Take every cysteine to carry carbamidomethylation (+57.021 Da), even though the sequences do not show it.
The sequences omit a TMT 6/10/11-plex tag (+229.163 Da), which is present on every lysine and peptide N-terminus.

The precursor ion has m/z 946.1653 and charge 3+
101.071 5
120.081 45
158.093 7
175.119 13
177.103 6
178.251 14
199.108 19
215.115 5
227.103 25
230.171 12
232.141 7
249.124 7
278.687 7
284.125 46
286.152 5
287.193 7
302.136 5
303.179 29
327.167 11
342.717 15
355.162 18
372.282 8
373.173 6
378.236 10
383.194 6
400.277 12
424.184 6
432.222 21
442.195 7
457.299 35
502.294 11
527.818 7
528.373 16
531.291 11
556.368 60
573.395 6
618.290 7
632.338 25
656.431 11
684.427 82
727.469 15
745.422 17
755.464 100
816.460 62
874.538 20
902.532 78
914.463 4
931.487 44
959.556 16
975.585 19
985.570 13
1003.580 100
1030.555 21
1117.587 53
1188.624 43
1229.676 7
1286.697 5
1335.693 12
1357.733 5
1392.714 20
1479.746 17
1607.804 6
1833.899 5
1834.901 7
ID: GIGVQAFTPEGASGFASVDALTVEAGR
Match probability: 99%
PTMs: only the fixed ones
Molecular formula: C122[13C]4H199N32[15N]O41
Matched intensity: 91%
Backbone bonds with an ion: 25 of 26
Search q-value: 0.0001
From protein: Peptidase U62 modulator of DNA gyrase (Dhaf_4088, B8FT81)
Position in protein: 55-81
Organism: Desulfitobacterium hafniense
Order taken from the database: P9-E10
Fragment annotation: 1003.580 is b8, 755.464 is b6, 684.427 is b5, 902.532 is b7, 816.460 is y8, 556.368 is b4, 1117.587 is y11, 284.125 is int PEG, 120.081 is imm F, 931.487 is y9, 1188.624 is y12, 457.299 is b3, 303.179 is y3, 227.103 is int PE, 632.338 is y6, 1030.555 is y10, 432.222 is y4, 874.538 is a7, 1392.714 is y14, 199.108 is int TP, 975.585 is a8, 355.162 is int PEGA, 1479.746 is y15, 745.422 is y7, 528.373 is a4, 727.469 is a6, 985.570 is b8-H2O, 175.119 is y1, 400.277 is b2, 230.171 is intact tag, 1335.693 is y13, 656.431 is a5, 531.291 is y5, 372.282 is a2, 442.195 is int PEGAS, 232.141 is y2, 287.193 is b1, 249.124 is int FT, 1229.676 is b10, 158.093 is y1-NH3, 1834.901 is y19 iso1, 1607.804 is y17, 373.173 is int ASVD, 286.152 is y3-NH3, 1286.697 is b11, 1833.899 is y19, 302.136 is int SVD, 101.071 is imm Q, 1357.733 is b12, 215.115 is y2-NH3, 914.463 is y9-NH3

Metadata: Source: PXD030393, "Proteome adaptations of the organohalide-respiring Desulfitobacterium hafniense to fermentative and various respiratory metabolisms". The biological source of the sample is Desulfitobacterium hafniense DCB-2. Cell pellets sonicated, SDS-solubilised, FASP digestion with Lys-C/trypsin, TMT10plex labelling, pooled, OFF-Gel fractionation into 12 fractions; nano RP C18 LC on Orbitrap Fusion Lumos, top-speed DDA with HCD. Sample details: strain: DCB-2; material: cells; extract: OFF-Gel peptide fraction; fraction: 01. Enzyme used for proteolysis: trypsin. Instrument used: Orbitrap Fusion Lumos. Fragmentation used: HCD.